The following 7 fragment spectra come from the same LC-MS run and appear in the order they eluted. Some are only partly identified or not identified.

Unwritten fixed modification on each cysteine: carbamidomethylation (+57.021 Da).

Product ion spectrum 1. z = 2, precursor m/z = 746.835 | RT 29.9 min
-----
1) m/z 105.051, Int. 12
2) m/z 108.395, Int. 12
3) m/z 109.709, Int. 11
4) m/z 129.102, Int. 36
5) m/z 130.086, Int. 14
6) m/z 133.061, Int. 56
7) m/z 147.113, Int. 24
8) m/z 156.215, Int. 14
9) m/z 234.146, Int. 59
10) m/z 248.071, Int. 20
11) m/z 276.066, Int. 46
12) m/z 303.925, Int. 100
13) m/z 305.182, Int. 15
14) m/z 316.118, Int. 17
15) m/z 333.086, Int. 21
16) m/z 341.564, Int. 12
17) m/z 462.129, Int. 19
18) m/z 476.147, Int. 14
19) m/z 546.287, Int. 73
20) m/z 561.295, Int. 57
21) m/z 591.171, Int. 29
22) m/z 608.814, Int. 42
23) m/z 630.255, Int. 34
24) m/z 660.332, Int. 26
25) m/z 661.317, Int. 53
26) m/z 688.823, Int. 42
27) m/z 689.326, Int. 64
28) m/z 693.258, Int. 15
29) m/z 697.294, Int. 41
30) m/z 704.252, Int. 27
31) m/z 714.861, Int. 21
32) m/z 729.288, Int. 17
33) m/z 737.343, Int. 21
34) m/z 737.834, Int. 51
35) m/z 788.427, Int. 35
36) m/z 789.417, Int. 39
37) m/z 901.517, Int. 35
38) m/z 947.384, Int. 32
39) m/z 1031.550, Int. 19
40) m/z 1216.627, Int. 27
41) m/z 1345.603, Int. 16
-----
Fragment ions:
y1 147.11
y2 234.15
y3 305.18
y6 546.29
y7 661.32
y8 789.42
y10 1031.55
y13²⁺ 689.33
b2 276.07
b3 333.09
b4 462.13
b5 591.17
b6 704.25
b8 947.38
b12²⁺ 630.26
y1-H2O 129.10
y1-NH3 130.09
a2 248.07
p-H2O²⁺ 737.83
CGEE internal 476.15
Plausible peptides:
1) DCGEELKN[Deamidated]GPSASK - 75%
2) DCGEELKNGPSASK isolated at M+1 - 25%
The 1 Da shift has two readings: isotope or deamidation.
Neutral mass: 1491.655 Da

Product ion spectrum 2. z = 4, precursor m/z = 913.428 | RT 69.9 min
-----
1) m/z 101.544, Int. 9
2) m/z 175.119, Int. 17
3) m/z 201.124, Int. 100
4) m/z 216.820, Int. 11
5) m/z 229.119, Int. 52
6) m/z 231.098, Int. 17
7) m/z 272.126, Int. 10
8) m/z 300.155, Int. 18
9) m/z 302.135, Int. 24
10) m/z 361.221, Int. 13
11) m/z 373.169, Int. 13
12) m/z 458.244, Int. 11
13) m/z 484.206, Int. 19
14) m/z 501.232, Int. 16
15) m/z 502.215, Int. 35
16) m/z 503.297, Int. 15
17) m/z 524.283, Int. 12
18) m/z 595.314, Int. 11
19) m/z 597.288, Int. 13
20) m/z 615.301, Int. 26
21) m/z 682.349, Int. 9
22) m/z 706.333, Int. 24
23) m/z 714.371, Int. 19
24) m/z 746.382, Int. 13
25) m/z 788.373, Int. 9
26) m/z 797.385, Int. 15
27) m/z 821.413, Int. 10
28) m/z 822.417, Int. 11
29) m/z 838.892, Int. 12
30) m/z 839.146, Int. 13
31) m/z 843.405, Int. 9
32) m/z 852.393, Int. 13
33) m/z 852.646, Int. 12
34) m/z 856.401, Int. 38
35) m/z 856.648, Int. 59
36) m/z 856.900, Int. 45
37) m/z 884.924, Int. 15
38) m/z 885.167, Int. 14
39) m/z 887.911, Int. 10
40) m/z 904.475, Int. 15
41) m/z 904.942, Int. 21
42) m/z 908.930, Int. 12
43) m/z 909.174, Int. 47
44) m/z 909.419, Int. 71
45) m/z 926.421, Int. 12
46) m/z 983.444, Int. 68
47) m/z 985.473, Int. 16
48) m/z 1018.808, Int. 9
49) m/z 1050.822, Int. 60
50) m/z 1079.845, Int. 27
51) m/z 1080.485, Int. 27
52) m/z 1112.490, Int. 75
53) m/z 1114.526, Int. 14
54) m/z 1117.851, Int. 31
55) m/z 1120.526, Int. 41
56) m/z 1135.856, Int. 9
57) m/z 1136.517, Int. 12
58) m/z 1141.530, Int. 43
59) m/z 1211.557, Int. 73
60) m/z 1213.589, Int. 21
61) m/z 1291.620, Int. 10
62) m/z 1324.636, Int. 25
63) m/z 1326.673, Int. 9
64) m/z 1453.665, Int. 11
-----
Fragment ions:
y1 175.12
y4 503.30
y6 746.38
y11 1291.62
y19²⁺ 1120.53
y26³⁺ 1050.82
y27³⁺ 1079.85
y28³⁺ 1117.85
y29³⁺ 1141.53
y29⁴⁺ 856.40
b2 229.12
b3 300.16
b5 501.23
b12²⁺ 706.33
y7-H2O 843.41
b5-NH3 484.21
b19-NH3²⁺ 1114.53
a2 201.12
p-H2O⁴⁺ 908.93
p-NH3⁴⁺ 909.17
y29⁴⁺ M+1 856.65
y29⁴⁺ M+2 856.90
p-NH3⁴⁺ M+1 909.42
Plausible peptides:
1) DIANSPHELYRN[Deamidated]NYATMRPDSTEIDQDTINR - 30%
2) DIAN[Deamidated]SPHELYRNNYATMRPDSTEIDQDTINR - 10%
3) anything else - 60%
Positional isomers that this scan does not fully resolve.
Neutral mass: 3649.683 Da

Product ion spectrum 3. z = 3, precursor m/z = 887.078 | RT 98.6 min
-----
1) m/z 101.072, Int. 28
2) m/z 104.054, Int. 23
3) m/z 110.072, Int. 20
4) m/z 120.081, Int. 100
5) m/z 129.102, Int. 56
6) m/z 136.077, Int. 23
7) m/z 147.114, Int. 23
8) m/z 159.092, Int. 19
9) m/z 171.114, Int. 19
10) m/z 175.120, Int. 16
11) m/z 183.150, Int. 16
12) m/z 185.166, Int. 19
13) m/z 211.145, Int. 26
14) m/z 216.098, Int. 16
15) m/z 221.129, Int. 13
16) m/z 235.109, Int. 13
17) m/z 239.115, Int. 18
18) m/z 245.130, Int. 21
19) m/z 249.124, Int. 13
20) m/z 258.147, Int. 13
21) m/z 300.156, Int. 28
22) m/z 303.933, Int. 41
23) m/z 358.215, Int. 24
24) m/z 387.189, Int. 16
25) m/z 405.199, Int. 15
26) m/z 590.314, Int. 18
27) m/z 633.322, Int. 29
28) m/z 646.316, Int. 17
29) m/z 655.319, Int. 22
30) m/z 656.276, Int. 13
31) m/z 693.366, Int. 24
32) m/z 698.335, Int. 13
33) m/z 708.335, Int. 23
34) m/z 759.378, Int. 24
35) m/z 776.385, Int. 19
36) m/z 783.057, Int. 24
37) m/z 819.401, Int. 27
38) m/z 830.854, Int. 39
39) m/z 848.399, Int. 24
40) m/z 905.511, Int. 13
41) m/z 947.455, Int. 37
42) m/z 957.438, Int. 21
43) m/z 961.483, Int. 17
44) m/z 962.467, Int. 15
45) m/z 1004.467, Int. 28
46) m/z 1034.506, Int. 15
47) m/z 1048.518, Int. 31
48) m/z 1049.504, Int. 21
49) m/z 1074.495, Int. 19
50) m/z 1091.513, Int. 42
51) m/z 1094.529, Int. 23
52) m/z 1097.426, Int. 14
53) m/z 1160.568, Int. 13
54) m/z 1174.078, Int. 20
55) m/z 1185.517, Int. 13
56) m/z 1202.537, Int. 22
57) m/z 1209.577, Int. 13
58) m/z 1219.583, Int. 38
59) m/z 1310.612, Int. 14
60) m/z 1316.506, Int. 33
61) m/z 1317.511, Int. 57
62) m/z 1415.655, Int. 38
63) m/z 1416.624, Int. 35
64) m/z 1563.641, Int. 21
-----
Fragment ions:
y1 147.11
y3 405.20
y5 633.32
y6 819.40
y8 1004.47
y9 1091.51
y10 1219.58
b7 848.40
b8 947.46
b9 1094.53
b11²⁺ 655.32
y1-H2O 129.10
y2-H2O 258.15
y3-H2O 387.19
y9-NH3 1074.50
y10-NH3 1202.54
b11-H2O²⁺ 646.32
a2 235.11
imm. Q 101.07
imm. M 104.05
imm. F 120.08
imm. W 159.09
Plausible peptides:
1) FDGWDKVVFNTMQSGQWGK[Carbamyl]EEK - 65%
2) anything else - 35%
Neutral mass: 2658.212 Da

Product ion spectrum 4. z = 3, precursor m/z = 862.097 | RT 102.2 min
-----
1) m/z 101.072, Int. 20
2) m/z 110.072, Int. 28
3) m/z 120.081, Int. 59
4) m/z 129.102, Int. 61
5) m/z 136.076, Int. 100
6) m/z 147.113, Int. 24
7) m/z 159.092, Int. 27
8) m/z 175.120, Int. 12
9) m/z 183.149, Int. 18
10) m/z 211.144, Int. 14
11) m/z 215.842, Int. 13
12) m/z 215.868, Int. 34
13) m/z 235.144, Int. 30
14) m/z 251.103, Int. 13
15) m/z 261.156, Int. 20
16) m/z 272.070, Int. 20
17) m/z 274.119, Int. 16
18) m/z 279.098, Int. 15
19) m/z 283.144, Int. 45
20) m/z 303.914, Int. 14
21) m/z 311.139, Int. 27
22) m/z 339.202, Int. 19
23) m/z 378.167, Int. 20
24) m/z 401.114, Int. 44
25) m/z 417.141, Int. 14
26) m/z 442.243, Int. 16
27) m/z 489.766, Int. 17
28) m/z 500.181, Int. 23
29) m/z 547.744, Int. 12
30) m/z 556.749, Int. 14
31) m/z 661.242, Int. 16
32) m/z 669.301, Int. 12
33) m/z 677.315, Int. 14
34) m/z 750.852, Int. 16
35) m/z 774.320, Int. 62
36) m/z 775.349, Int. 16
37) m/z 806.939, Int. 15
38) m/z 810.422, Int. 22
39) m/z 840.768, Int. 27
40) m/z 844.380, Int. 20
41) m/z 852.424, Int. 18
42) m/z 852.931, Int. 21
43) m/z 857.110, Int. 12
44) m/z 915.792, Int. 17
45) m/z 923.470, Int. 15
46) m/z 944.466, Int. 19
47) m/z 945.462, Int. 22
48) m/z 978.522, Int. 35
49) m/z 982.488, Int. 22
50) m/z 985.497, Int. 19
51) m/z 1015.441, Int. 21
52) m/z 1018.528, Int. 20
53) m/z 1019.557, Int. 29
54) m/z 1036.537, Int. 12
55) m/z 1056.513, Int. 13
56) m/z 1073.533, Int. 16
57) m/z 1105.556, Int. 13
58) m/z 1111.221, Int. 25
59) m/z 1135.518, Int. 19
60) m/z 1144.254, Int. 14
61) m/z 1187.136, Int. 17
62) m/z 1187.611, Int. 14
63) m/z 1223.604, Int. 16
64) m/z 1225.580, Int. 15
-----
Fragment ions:
y1 147.11
y2 261.16
y7 923.47
y8 1036.54
b4 442.24
b10 1135.52
y1-H2O 129.10
y8-H2O 1018.53
p-CH4SO³⁺ 840.77
imm. F 120.08
Plausible peptides:
1) RIGN[Deamidated]NFM[Oxidation]DGLKDGIILCEFINK - 45%
2) anything else - 55%
Neutral mass: 2583.269 Da

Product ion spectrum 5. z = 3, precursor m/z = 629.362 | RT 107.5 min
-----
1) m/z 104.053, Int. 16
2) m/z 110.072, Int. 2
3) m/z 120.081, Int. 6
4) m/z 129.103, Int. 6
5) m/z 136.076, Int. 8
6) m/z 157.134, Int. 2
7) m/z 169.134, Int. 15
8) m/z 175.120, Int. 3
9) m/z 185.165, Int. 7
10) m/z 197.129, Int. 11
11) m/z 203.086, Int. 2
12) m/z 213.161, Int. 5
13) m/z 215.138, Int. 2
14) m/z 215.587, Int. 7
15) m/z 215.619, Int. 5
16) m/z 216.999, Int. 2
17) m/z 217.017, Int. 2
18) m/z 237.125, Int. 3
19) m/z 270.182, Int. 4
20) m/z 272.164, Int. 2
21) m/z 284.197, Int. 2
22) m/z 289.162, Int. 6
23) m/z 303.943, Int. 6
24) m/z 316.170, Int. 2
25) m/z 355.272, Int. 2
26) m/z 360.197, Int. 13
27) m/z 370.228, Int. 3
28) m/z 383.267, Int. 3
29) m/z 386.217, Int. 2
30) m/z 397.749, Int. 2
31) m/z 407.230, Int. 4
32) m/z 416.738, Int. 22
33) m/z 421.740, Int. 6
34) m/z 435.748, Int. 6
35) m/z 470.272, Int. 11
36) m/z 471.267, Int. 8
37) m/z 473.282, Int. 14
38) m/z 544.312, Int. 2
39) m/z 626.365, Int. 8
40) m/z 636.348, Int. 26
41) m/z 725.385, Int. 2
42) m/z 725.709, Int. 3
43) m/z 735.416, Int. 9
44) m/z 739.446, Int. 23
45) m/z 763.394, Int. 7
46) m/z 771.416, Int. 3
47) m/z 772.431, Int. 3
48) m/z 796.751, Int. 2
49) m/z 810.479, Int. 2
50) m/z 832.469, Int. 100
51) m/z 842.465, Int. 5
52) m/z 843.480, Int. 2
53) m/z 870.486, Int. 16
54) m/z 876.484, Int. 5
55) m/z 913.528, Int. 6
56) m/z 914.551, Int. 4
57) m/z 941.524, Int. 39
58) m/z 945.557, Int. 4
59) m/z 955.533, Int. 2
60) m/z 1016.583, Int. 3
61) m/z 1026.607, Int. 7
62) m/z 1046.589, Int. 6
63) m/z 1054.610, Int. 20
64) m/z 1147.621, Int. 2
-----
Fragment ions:
y1 175.12
y3 289.16
y4 360.20
y5 473.28
y6 636.35
y7 735.42
y8 832.47
y8²⁺ 416.74
y9 945.56
y10 1016.58
y11 1147.62
b4 470.27
b6 626.37
b7 739.45
b7²⁺ 370.23
b8 870.49
b8²⁺ 435.75
b9 941.52
b9²⁺ 471.27
b10 1054.61
b2-NH3²⁺ 120.08
a9 913.53
a10 1026.61
PV-CO internal 169.13
VL-CO internal 185.17
PV internal 197.13
MA internal 203.09
VL internal 213.16
GVL internal 270.18
LMA internal 316.17
PVYLA internal 544.31
imm. M 104.05
imm. Y 136.08
Plausible peptides:
1) VRVN[Deamidated]GVLMALPVYLAGGR - 95%
Modified residues: deamidation on N4 | Monoisotopic mass: 1885.0608 Da | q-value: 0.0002 | Protein: Mucin-2 (Fcgbp, E9Q9C6) | Neutral mass: 1885.064 Da | Residues the ladder does not order: V1-N4, G5-V6

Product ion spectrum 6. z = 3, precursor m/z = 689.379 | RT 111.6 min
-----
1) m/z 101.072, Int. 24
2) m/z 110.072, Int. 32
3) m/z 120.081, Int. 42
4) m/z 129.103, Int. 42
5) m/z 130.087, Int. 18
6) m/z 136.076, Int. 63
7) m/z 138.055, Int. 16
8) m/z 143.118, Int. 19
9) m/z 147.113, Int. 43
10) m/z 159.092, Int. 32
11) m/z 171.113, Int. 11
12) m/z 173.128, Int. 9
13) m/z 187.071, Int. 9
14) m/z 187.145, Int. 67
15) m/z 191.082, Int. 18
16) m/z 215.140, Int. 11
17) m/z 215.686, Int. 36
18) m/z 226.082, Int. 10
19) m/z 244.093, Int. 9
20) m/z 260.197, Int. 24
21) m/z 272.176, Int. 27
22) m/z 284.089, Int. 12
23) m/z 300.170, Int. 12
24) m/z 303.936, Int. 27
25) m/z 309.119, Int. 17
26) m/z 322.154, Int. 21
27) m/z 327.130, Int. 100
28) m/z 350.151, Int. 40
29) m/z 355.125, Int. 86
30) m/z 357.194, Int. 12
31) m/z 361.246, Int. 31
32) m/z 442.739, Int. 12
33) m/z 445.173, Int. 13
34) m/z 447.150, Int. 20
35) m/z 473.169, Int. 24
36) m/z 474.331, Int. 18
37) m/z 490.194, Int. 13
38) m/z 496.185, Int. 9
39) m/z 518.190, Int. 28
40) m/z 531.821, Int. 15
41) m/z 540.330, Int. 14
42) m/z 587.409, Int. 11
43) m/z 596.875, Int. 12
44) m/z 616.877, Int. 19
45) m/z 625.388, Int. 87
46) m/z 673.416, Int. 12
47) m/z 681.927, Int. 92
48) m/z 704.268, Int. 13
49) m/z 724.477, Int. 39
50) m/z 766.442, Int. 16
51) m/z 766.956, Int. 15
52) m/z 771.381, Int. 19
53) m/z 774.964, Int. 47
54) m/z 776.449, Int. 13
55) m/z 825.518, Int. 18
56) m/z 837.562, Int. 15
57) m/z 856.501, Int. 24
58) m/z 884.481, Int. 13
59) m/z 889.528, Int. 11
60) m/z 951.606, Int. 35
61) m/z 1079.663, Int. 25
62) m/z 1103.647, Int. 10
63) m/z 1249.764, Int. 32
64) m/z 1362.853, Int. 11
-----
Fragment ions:
y1 147.11
y2 260.20
y3 361.25
y4 474.33
y5 587.41
y6 724.48
y7 837.56
y8 951.61
y9 1079.66
y9²⁺ 540.33
y10²⁺ 596.88
y11 1249.76
y11²⁺ 625.39
y12 1362.85
y12²⁺ 681.93
y13²⁺ 774.96
y14²⁺ 856.50
b2 187.07
b3 244.09
b4 355.13
b5 518.19
b6 704.27
y1-H2O 129.10
y1-NH3 130.09
y9-NH3²⁺ 531.82
y11-NH3²⁺ 616.88
y12-NH3²⁺ 673.42
y13-NH3²⁺ 766.44
b3-H2O 226.08
a4 327.13
a5 490.19
LG-CO internal 143.12
LG internal 171.11
LT-CO internal 187.15
LT internal 215.14
WL-CO internal 272.18
DGE[Dehydrated] internal 284.09
WL internal 300.17
YW-CO internal 322.15
YW internal 350.15
WLG internal 357.19
DGE[Dehydrated]Y internal 447.15
imm. Q 101.07
imm. H 110.07
imm. Y 136.08
imm. W 159.09
Plausible peptides:
1) ADGE[Dehydrated]YWLGLQNLHLLTLK - 85%
2) anything else - 15%
Modified residues: dehydration on E4 | Monoisotopic mass: 2065.0997 Da | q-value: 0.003 | Protein: Microfibril-associated glycoprotein 4 (Mfap4, Q9D1H9) | Neutral mass: 2065.115 Da | Residues the ladder does not order: A1-D2

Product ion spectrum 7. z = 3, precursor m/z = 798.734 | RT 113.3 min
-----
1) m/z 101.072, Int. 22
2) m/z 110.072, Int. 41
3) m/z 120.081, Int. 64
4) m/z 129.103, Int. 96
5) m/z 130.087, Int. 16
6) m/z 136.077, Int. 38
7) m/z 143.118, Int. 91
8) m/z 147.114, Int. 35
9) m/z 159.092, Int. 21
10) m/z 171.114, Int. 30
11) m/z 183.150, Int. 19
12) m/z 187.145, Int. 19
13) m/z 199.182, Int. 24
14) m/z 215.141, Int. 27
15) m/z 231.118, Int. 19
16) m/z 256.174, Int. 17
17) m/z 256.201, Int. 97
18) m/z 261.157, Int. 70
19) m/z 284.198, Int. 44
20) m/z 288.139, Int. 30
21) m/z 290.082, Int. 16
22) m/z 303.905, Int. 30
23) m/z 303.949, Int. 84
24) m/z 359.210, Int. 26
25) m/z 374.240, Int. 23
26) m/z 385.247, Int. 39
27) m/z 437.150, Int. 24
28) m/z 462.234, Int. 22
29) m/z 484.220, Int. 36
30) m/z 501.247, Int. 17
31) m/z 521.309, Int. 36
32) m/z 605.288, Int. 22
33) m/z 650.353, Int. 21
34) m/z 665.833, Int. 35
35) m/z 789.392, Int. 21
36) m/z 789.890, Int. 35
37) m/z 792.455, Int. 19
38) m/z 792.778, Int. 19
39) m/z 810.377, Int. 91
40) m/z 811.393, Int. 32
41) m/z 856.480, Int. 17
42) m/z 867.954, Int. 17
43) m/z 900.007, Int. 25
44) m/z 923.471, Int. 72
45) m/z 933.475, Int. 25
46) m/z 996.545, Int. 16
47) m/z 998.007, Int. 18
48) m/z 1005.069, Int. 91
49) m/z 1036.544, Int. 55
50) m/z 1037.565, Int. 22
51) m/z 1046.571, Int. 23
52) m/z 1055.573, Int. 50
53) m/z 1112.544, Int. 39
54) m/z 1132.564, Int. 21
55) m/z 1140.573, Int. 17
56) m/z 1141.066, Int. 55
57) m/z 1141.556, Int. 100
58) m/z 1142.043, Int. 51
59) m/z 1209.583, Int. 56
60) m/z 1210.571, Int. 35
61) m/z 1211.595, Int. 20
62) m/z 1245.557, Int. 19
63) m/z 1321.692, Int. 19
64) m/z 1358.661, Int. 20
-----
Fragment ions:
y1 147.11
y2 261.16
y3 374.24
y4 521.31
y5 650.35
y6 810.38
y7 923.47
y7²⁺ 462.23
y8 1036.54
y11 1321.69
y15²⁺ 867.95
y16²⁺ 933.48
y19²⁺ 1112.54
y20²⁺ 1141.07
b2 171.11
b12 1245.56
b13 1358.66
y1-H2O 129.10
y1-NH3 130.09
y17-H2O²⁺ 998.01
a2 143.12
GII internal 284.20
CEF internal 437.15
imm. F 120.08
Plausible peptides:
1) IGN[Ammonia-loss]NFMDGLKDGIILCEFINK - 35%
2) IGNN[Ammonia-loss]FMDGLKDGIILCEFINK - 35%
3) anything else - 30%
Positional isomers that this scan does not fully resolve.
Neutral mass: 2393.180 Da

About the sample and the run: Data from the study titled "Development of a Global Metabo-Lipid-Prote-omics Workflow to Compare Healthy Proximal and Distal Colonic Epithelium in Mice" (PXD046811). Source organism: Mus musculus. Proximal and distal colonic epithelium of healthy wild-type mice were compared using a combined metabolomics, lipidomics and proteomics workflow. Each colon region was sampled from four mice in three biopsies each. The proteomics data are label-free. Experimental condition: genotype: wild type; health: healthy. The digesting enzyme was trypsin. The instrument was Q Exactive HF-X, and the fragmentation method was HCD.